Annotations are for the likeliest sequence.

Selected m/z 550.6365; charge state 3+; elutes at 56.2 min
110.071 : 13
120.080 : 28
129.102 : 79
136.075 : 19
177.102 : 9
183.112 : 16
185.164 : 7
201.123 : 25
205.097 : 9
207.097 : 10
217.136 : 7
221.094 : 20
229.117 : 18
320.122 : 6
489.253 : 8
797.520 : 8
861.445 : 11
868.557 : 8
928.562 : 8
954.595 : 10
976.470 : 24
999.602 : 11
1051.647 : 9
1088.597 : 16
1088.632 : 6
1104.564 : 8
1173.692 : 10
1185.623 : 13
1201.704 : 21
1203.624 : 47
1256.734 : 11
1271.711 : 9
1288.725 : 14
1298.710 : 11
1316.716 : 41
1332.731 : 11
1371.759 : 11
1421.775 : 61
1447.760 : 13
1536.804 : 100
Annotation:
y14	1536.804
y13	1421.775
b12	1316.716
F immonium	120.080
a2	201.123
b9	976.470
y2	221.094
b2	229.117
a12	1288.725
b12-H2O	1298.710
y9-H2O	999.602
int. GF-CO	177.102
int. GF	205.097
int. DGF	320.122
Top candidate: LDGFEATKNIKVIMA
Probability correct: 90%
Modified residues: none | Monoisotopic mass: 1648.8858 Da | Mass error: +1.1 ppm | Bond coverage: 5 of 14 | Organism: Bos taurus | Observed mass: 1648.888 Da | Order not shown by the fragments: G3-N9, I10-V12, M14-A15

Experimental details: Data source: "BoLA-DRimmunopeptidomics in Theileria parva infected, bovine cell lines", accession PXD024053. Taxon: Bos taurus. The peptides under study were measured in the absence of a protease digestion step.